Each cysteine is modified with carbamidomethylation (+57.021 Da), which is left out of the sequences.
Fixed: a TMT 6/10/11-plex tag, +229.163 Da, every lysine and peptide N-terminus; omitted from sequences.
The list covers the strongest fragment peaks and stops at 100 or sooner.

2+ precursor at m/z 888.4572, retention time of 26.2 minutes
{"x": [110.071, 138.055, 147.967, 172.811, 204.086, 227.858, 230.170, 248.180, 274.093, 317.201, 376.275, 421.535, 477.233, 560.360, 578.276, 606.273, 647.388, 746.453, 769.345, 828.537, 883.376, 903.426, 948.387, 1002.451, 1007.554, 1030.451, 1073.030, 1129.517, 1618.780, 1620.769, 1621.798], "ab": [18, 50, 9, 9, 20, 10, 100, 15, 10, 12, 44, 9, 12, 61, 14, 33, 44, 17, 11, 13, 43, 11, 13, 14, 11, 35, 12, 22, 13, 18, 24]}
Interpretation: SCEYNFVSPSK
Posterior probability: 99%
Modified residues: only the fixed ones
Molecular formula: C73[13C]8H124N16[15N]2O24S
Theoretical neutral mass: 1774.8966 Da
Precursor mass error: +1.8 ppm
Bond coverage: 9 of 10
Neutral mass: 1774.900 Da
Termini: one end was not made by the enzyme
Interpreted peaks: 376.275 (y1), 560.360 (y3), 647.388 (y4), 746.453 (y5), 1007.554 (y7), 317.201 (b1), 477.233 (b2), 606.273 (b3), 769.345 (b4), 883.376 (b5), 1030.451 (b6), 1129.517 (b7), 578.276 (a3), 1002.451 (a6), 230.170 (cleaved tag)

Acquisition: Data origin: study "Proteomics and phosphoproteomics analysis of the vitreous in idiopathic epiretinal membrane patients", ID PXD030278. Material from Homo sapiens was analysed. The sample: material: vitreous humor. Protein digestion was performed with trypsin. MS/MS on Orbitrap Exploris 480, fragmentation by HCD.